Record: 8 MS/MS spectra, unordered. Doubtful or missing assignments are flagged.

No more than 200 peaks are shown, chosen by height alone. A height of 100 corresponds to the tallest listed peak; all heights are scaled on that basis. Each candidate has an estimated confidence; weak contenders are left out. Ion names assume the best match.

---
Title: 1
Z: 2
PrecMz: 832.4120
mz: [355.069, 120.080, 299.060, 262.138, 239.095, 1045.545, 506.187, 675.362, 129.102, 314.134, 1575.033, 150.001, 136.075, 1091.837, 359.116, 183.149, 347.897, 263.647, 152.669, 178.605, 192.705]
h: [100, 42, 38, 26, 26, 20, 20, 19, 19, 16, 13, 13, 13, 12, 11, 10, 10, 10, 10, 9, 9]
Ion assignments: 120.080 [imm(F)], 262.138 [y2], 506.187 [b4], 675.362 [y6], 1045.545 [y9]
Likeliest peptide: FDNEIQEIINSVKD (very likely)
Calculated monoisotopic mass: 1662.8101 Da; Measured neutral mass: 1662.809 Da

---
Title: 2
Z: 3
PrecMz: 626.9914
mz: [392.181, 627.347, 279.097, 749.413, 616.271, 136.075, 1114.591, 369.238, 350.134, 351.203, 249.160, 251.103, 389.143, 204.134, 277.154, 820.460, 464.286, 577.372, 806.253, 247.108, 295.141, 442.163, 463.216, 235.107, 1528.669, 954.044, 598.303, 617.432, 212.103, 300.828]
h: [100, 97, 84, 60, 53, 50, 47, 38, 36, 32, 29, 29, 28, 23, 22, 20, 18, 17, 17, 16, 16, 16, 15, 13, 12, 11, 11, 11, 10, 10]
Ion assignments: 136.075 [imm(Y)], 204.134 [y2], 212.103 [int. PN], 351.203 [y3], 389.143 [b3-NH3], 464.286 [y4], 577.372 [y5], 616.271 [b5-H2O], 749.413 [y7], 820.460 [y8], 1114.591 [y11-H2O]
Likeliest peptide: QYNLDLPNTAGDILFGK (very likely)
Calculated monoisotopic mass: 1877.9523 Da; Measured neutral mass: 1877.952 Da

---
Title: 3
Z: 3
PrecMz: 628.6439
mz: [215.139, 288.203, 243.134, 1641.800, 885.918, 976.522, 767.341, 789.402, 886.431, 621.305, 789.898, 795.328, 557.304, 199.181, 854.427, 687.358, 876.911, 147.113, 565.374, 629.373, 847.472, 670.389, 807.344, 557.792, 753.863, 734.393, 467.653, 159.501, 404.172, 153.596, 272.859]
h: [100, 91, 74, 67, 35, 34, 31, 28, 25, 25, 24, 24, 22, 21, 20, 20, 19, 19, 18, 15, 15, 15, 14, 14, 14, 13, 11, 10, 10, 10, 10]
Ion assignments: 215.139 [a2], 243.134 [b2], 288.203 [y2], 557.304 [y5-CH4SO], 621.305 [y5], 670.389 [y6-CH4SO], 734.393 [y6], 847.472 [y7], 876.911 [y15-H2O 2+], 885.918 [y15 2+], 976.522 [y8], 1641.800 [y14]
Likeliest peptide: IEADDNLHEIIAM(ox)DLR (very likely)
Calculated monoisotopic mass: 1882.9095 Da; Measured neutral mass: 1882.910 Da

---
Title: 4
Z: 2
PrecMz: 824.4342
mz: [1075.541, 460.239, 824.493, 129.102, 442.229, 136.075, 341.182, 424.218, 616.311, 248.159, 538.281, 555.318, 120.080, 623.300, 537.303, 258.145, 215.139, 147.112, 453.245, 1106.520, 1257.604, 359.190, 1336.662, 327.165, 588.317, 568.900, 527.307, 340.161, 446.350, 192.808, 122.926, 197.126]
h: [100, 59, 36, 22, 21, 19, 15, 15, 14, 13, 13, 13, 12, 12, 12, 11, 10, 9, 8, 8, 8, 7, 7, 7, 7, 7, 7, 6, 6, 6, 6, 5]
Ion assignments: 129.102 [y1-H2O], 136.075 [imm(Y)], 147.112 [y1], 197.126 [int. IT-H2O], 215.139 [int. IT], 248.159 [y2], 258.145 [b3], 340.161 [int. PQN], 341.182 [b4-H2O], 359.190 [b4], 442.229 [b5-H2O], 453.245 [int. LPQN], 460.239 [b5], 538.281 [y9 2+], 555.318 [b6-H2O], 616.311 [int. PQNLY], 623.300 [y5], 1075.541 [y9]
Likeliest peptide: SGITTLPQNLYPDTK (near certain)
Calculated monoisotopic mass: 1646.8516 Da; Measured neutral mass: 1646.854 Da

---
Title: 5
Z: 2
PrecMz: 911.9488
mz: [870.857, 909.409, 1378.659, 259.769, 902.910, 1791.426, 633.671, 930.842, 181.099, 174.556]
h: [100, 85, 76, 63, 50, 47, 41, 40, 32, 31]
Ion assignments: 909.409 [y8], 1378.659 [y13]
Likeliest peptide: FPSIAVDAISEM(ox)GDNLK (toss-up)
Measured neutral mass: 1821.883 Da

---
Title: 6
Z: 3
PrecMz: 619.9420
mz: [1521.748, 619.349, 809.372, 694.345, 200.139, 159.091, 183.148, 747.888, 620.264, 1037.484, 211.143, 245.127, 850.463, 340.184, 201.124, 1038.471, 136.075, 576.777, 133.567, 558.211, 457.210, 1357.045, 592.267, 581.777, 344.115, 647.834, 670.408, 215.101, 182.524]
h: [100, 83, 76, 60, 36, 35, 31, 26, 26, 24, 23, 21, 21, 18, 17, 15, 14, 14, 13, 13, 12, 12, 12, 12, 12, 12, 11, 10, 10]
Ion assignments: 159.091 [imm(W)], 694.345 [y4], 809.372 [y5], 1037.484 [y7]
Likeliest peptide: TM(ox)EDASAVDLDWFWR (toss-up)
Measured neutral mass: 1856.804 Da

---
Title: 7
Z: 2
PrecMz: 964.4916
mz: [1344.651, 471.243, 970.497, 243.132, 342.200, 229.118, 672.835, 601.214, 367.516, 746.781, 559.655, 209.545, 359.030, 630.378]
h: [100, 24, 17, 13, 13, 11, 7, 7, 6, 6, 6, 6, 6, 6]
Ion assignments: 229.118 [int. VE], 243.132 [b2], 342.200 [b3], 471.243 [b4], 672.835 [y11 2+], 970.497 [y8], 1344.651 [y11]
Likeliest peptide: ELVEIPNYPDNENILR (very likely)
Calculated monoisotopic mass: 1926.9687 Da; Measured neutral mass: 1926.969 Da

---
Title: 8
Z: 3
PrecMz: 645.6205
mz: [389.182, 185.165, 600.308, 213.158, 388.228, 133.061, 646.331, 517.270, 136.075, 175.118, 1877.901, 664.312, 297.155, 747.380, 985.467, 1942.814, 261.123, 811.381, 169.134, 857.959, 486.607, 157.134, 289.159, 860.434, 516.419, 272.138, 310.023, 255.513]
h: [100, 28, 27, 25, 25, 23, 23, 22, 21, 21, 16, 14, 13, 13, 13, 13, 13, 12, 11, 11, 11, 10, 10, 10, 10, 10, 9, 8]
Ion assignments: 175.118 [y1], 261.123 [b2], 272.138 [y2-NH3], 289.159 [y2], 388.228 [y3], 517.270 [y4], 600.308 [y5-CH4SO], 664.312 [y5], 811.381 [y6]
Likeliest peptide: M(ox)IIDC(cam)GVGDFFM(ox)EVNR (very likely)
Calculated monoisotopic mass: 1933.8372 Da; Measured neutral mass: 1933.840 Da

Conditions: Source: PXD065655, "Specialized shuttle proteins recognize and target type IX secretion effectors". The origin of the sample is Flavobacterium johnsoniae. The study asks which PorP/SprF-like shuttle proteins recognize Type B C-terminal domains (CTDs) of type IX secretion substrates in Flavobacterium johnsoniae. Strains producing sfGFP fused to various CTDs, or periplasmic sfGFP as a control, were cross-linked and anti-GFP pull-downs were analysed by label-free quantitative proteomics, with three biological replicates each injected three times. Protein digestion was performed with trypsin. Mass spectrometer: Q Exactive Plus. Fragment peaks have been charge-reduced to 1+ wherever their charge could be determined.